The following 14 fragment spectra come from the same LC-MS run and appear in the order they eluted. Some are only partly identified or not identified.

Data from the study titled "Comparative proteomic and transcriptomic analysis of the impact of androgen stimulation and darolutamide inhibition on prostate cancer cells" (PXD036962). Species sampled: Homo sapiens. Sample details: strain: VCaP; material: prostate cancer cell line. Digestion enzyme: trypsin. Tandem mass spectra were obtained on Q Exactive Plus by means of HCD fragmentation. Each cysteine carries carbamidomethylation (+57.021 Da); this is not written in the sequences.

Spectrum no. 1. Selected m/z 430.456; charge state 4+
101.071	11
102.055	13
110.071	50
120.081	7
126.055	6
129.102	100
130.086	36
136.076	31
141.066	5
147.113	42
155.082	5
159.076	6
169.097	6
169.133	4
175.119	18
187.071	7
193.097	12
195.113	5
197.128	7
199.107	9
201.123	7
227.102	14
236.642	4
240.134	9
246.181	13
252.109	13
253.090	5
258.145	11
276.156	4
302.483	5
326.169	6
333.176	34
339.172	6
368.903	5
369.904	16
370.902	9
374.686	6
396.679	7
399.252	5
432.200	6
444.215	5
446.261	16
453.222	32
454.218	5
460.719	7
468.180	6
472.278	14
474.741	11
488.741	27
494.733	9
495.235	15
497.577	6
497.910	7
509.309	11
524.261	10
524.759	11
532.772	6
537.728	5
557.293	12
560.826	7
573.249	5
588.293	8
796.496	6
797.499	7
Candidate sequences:
  IDHYRHT(ph)AAQLGEK [very likely, 95%]
Modifications: phosphorylation on T7; Protein match: Solute carrier family 12 member 2 (SLC12A2, P55011)
Annotated peaks: y1-H2O 129.10, H immonium 110.07, y1 147.11, y1-NH3 130.09, y3 333.18, b7-H3PO4++ 453.22, Y immonium 136.08, b8-H3PO4++ 488.74, y4 446.26, E immonium 102.06, y5-NH3 557.29, Q immonium 101.07, y2-H2O 258.15, b9-H3PO4++ 13C 524.76, b9-H3PO4++ 524.26, b10-H3PO4++ 588.29, int. GE 187.07, a2 201.12, int. GE-CO 159.08, b9++ 573.25, b8++ 537.73, y2 276.16

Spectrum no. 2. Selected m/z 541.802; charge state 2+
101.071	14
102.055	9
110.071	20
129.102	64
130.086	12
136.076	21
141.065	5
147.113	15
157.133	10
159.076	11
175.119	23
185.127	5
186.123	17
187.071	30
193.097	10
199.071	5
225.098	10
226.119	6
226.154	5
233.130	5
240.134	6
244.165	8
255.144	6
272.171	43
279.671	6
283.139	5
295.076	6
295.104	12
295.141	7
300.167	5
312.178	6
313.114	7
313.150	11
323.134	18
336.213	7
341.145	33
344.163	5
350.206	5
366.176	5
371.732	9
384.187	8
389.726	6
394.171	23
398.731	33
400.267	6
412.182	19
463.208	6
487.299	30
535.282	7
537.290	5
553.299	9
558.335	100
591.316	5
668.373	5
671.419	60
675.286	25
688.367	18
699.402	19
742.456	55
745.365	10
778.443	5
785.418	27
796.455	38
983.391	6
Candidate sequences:
  D(-h2o)GSVAIASKPR [likely, 65%]
  DGS(-h2o)VAIASKPR [long shot, 20%]
Protein match: Succinyl-CoA:3-ketoacid coenzyme A transferase 1, mitochondrial (OXCT1, P55809)
Annotated peaks (first sequence): y5 558.34, y6 671.42, y7 742.46, y2 272.17, b4 341.15, y4 487.30, y1 175.12, b5-H2O 394.17, b5 412.18, b4-H2O 323.13, a4 313.15, int. AS 159.08, int. AI-CO 157.13, y7++ 371.73, a5 384.19, y6++ 336.21, y2-NH3 255.14, y3 400.27, y5++ 279.67, int. AI 185.13, int. AS-H2O 141.07, int. KP 226.15

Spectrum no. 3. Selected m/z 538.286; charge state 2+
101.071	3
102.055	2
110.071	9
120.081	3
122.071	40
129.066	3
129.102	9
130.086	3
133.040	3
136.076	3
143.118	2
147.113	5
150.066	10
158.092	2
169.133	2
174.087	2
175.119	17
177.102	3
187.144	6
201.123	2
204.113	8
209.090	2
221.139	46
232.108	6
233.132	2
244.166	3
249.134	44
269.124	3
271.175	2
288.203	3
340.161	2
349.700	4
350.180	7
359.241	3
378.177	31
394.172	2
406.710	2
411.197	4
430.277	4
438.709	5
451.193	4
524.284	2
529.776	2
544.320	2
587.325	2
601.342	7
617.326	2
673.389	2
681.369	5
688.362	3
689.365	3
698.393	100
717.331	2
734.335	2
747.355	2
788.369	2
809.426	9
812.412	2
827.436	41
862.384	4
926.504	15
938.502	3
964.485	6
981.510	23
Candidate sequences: none found

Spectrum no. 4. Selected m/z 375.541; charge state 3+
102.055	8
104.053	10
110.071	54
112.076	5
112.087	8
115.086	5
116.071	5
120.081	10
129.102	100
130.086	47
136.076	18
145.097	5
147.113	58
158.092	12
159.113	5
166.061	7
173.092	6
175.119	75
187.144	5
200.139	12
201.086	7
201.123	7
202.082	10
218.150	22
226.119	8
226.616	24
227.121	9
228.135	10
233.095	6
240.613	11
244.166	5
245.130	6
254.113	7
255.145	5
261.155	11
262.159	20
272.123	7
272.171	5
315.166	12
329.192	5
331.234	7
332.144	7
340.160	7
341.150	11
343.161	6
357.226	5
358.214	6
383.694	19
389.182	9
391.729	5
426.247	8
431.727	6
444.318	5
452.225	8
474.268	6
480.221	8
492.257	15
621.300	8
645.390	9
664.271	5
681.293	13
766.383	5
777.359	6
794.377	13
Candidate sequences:
  (fo)-KDAHSNLLAK [likely, 80%]
  K(fo)DAHSNLLAK [long shot, 5%]
Protein match: Protein NipSnap homolog 2 (NIPSNAP2, O75323)
Annotated peaks (first sequence): a1 129.10, y1 147.11, H immonium 110.07, y1-NH3 130.09, y2 218.15, b6 681.29, b7 794.38, a3 315.17, y2-H2O 200.14, b4++ 240.61, b6++ 341.15, int. NL 228.14, int. SN 202.08, y6 645.39, b7-NH3++ 389.18, b4 480.22, a4 452.23, b2 272.12, y3 331.23, b2-H2O 254.11, b6-H2O++ 332.14, y2-NH3 201.12, b3 343.16, a7 766.38, y4 444.32, b6-NH3 664.27, y7++ 391.73

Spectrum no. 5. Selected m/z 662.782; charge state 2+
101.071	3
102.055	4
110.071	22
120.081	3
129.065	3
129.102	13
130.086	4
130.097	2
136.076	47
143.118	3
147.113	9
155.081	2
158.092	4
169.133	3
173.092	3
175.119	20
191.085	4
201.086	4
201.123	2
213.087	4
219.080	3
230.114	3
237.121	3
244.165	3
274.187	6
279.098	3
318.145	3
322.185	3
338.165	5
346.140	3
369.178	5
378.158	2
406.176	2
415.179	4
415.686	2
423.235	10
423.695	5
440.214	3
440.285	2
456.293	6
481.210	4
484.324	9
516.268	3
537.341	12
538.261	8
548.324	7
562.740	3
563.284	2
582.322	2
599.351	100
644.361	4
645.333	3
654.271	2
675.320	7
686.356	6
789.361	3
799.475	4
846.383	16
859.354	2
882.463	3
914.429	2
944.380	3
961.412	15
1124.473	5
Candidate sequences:
  (fo)-ATYDGNHDTFR [very likely, 85%]
Modifications: formylation on the N-terminus
Annotated peaks: Y immonium 136.08, H immonium 110.07, y1 175.12, y7 846.38, y8 961.41, y3 423.24, y4 538.26, y5 675.32, y5++ 338.17, y7++ 423.70, y9 1124.47, y1-NH3 158.09, y7-NH3++ 415.18, b2 201.09, y8++ 481.21, F immonium 120.08, int. YD 279.10, y9++ 562.74, b3-H2O 346.14, a2 173.09, y8-NH3 944.38, y6 789.36, y2 322.19, prec-NH3++ 654.27

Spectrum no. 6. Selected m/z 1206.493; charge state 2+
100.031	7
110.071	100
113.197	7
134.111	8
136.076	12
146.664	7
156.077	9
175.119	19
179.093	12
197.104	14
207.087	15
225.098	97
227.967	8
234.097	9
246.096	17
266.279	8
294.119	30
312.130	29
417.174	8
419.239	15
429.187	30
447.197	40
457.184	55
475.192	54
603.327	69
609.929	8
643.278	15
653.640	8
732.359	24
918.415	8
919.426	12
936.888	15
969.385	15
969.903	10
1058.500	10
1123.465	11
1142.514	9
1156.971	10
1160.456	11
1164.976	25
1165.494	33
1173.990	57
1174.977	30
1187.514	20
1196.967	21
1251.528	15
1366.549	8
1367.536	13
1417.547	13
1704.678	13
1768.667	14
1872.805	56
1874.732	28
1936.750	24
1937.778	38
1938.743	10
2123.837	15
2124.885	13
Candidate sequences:
  HSSYPAGTEDDEGM(ox)GEEPSPFR picked at isotope +1 [near certain, 99%]
Modifications: oxidation on M14; Protein match: Bcl2-associated agonist of cell death (BAD, Q92934)
Annotated peaks: H immonium 110.07, b2 225.10, y5 603.33, prec-CH4SO++ 1173.99, b4-H2O 457.18, b4 475.19, a4 447.20, b3-H2O 294.12, b3 312.13, y6 732.36, y18 1936.75, prec-H2O++ 1196.97, y1 175.12, b2-H2O 207.09, b6 643.28, y11 1251.53, y3 419.24, y16 1768.67, a2 197.10, y8 13C 919.43, Y immonium 136.08, b11 1160.46, y12 1366.55, y8 918.42

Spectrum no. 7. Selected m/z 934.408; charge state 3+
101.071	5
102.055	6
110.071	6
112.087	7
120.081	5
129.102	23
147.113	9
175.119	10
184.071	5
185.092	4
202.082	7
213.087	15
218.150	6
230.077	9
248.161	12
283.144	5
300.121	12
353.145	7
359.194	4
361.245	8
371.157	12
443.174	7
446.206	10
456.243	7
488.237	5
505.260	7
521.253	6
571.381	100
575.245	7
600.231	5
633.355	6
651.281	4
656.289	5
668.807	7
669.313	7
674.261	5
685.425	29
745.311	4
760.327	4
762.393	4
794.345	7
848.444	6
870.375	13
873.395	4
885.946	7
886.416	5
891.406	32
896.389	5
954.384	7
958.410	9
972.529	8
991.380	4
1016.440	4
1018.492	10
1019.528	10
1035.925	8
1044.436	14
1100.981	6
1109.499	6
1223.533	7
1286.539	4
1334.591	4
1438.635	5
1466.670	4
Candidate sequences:
  NDPDSALGN(deam)GSGEFSQNSMEEKQETK picked at isotope +1 [very likely, 85%]
Modifications: deamidation on N9; Protein match: Cordon-bleu protein-like 1 (COBLL1, Q53SF7)
Annotated peaks: y1-H2O 129.10, y19++ 1044.44, y2 248.16, int. PDSA 371.16, y17++ 958.41, y1 147.11, b2 230.08, y19-NH3++ 1035.93, a2 202.08, y4 505.26, y10 1223.53, y5 633.36, y9 1109.50, y20++ 1100.98, E immonium 102.06, Q immonium 101.07, F immonium 120.08, y12 1438.64, y4-NH3 488.24, b6 600.23, y6 762.39, y11-NH3 1334.59, y3-H2O 359.19

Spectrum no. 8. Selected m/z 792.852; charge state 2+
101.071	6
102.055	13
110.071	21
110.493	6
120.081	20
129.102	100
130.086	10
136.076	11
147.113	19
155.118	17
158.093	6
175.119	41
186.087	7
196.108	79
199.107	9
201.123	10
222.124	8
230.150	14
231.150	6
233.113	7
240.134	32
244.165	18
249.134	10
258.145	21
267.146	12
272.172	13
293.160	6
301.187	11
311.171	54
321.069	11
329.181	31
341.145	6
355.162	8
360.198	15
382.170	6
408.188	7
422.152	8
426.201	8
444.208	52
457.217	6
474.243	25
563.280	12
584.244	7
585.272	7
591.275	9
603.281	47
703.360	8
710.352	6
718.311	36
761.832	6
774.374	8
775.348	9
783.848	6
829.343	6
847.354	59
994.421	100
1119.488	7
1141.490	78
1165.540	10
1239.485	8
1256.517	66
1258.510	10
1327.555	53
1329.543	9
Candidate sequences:
  (fo)-TKADFFEDENGQR [very likely, 85%]
Modifications: formylation on the N-terminus; Protein match: Fatty acid CoA ligase Acsl3 (ACSL3, O95573)
Annotated peaks: y8 994.42, y9 1141.49, y10 1256.52, y7 847.35, b3-H2O 311.17, y11 1327.56, b4 444.21, y5 603.28, y1 175.12, y6 718.31, b2-H2O 240.13, b3 329.18, y4 474.24, b2 258.15, F immonium 120.08, y3 360.20, a2 230.15, a1 102.06, a5 563.28, a3 301.19, b5 591.28, b4-H2O 426.20, y10-NH3 1239.49, y5-H2O 585.27, int. GQ 186.09, y1-NH3 158.09, y7-H2O 829.34, y4-NH3 457.22, Q immonium 101.07, prec-H2O++ 783.85

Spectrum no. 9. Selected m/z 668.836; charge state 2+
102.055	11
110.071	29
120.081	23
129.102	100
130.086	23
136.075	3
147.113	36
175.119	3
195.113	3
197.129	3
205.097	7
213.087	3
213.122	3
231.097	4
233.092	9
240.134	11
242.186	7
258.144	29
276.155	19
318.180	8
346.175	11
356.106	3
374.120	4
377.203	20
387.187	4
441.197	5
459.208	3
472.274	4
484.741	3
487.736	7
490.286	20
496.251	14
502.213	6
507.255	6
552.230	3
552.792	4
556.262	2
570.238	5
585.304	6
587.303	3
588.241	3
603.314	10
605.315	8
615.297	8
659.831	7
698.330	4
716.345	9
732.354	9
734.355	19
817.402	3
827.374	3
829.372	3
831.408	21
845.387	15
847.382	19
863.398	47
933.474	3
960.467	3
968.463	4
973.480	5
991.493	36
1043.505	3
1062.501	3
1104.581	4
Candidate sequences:
  (fo)-GFLKEEDLTEK [very likely, 90%]
Modifications: formylation on the N-terminus; Protein match: Cystathionine beta-synthase (CBS, P35520)
Annotated peaks: y1-H2O 129.10, y7 863.40, y8 991.49, y1 147.11, y2-H2O 258.14, y1-NH3 130.09, F immonium 120.08, y4 490.29, y3 377.20, b7 847.38, y6 734.36, y2 276.16, y7-H2O 845.39, y8++ 496.25, E immonium 102.06, b3 346.18, b5 603.31, b6 732.35, y6-H2O 716.35, b2 233.09, y5 605.32, a3 318.18, int. LK 242.19, a2 205.10, y8-NH3++ 487.74, prec-H2O++ 659.83, int. KEED 502.21, b5-H2O 585.30, y8-H2O 973.48, int. KEE 387.19, y4-H2O 472.27, y9++ 552.79, int. TE 231.10, int. EED 374.12, y9 1104.58, int. EED-H2O 356.11, int. EDLT 459.21, b8 960.47, b7-H2O 829.37, b9-H2O 1043.51, y5-H2O 587.30, int. TE-H2O 213.09

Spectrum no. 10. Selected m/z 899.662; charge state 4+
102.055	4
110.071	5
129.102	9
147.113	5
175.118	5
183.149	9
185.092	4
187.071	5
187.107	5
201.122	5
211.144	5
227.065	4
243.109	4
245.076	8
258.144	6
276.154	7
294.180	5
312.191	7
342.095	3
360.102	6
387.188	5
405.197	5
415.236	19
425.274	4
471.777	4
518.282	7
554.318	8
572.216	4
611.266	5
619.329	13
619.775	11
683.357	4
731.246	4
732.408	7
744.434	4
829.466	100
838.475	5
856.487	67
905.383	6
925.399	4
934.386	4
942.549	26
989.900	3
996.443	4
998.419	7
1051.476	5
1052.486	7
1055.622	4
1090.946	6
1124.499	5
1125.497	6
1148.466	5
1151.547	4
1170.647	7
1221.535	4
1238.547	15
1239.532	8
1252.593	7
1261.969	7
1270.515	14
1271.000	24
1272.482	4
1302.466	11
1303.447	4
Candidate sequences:
  HKETNNSNAQNPSEEEGEGQDEDILPLTLEEK picked at isotope +1 [near certain, 98%]
Modifications: none; Protein match: 52 kDa repressor of the inhibitor of the protein kinase (THAP12, O43422)
Annotated peaks: y7 829.47, y8 942.55, y7++ 415.24, b11 1238.55, b23++ 1270.52, y5 619.33, b11++ 619.78, y1-H2O 129.10, int. LP-CO 183.15, int. PLTLE 554.32, int. DE 245.08, y10 1170.65, b18++ 998.42, y4 518.28, y6 732.41, y2 276.15, b23-NH3++ 1261.97, int. PLT 312.19, y2-H2O 258.14, b10 13C 1125.50, int. DED 360.10, b16++ 905.38, b20++ 1090.95, int. LP 211.14, int. EG 187.07, y3 405.20, H immonium 110.07, y1 147.11, b11-NH3++ 611.27, int. PLT-H2O 294.18, b21++ 1148.47, b10 1124.50, y3-H2O 387.19, int. PLTLEE 683.36, int. DE-H2O 227.07, int. PSEEE 572.22, b11-NH3 1221.54, E immonium 102.06, int. LPLT 425.27, y9 1055.62, b9 996.44, int. QN 243.11, y8++ 471.78, b8 925.40, int. PS 185.09, b18-NH3++ 989.90, int. DED-H2O 342.10

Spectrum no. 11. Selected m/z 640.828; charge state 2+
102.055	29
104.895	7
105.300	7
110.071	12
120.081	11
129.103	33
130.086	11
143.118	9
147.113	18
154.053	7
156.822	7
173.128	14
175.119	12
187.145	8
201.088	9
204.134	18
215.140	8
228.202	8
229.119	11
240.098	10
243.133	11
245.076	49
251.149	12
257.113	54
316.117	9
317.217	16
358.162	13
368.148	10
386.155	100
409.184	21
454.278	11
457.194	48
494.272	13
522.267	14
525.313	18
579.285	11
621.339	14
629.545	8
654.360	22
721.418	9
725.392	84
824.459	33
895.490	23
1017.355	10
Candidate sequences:
  (fo)-LDEAVAEAHLGK [very likely, 90%]
Modifications: formylation on the N-terminus; Protein match: Adenosylhomocysteinase (AHCY, P23526)
Annotated peaks: b3 386.16, y7 725.39, b2 257.11, int. DE 245.08, b4 457.19, y8 824.46, y1-H2O 129.10, E immonium 102.06, y9 895.49, y6 654.36, int. AEAH 409.18, y1 147.11, y5 525.31, y2 204.13, y3 317.22, a3 358.16, int. HL 251.15, H immonium 110.07, a2 229.12, y1-NH3 130.09, y4 454.28, b3-H2O 368.15, int. EA 201.09

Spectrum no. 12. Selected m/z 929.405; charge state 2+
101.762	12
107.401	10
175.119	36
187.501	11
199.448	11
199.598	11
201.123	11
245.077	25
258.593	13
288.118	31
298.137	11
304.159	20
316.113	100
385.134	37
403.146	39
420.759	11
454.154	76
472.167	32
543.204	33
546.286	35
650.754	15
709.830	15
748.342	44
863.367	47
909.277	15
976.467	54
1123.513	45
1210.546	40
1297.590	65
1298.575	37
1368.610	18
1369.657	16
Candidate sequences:
  (fo)-TDASSASSFLDSDELER [very likely, 85%]
Modifications: formylation on the N-terminus; Protein match: RNA-binding protein 39 (RBM39, Q14498)
Annotated peaks: b3 316.11, y11 1297.59, y8 976.47, y7 863.37, y9 1123.51, y6 748.34, y10 1210.55, b4 403.15, b4-H2O 385.13, y1 175.12, y4 546.29, b6-H2O 543.20, b5-H2O 472.17, a3 288.12, b2 245.08, y2 304.16, y12 1368.61

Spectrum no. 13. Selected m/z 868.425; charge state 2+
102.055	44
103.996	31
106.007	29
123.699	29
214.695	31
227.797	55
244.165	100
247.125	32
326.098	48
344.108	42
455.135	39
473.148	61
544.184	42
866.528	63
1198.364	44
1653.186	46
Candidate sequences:
  (fo)-EGEEAGPGDPLLEAVPK [toss-up, 40%]
Annotated peaks: y2 244.17, y8 866.53, b4 473.15, b3-H2O 326.10, E immonium 102.06, b3 344.11, b5 544.18, b4-H2O 455.14

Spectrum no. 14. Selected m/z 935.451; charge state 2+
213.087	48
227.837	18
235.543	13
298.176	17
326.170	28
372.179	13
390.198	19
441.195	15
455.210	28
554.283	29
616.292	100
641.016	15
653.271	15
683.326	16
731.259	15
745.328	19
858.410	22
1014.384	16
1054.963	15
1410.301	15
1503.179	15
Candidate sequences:
  (fo)-VTPDIEESLLEPENEK [very likely, 90%]
Modifications: formylation on the N-terminus; Protein match: Scaffold attachment factor B2 (SAFB2, Q14151)
Annotated peaks: y5 616.29, int. PD 213.09, b5 554.28, int. PDIE 455.21, b3 326.17, y7 858.41, y3 390.20, y6 745.33, a3 298.18, b6 683.33, b4 441.20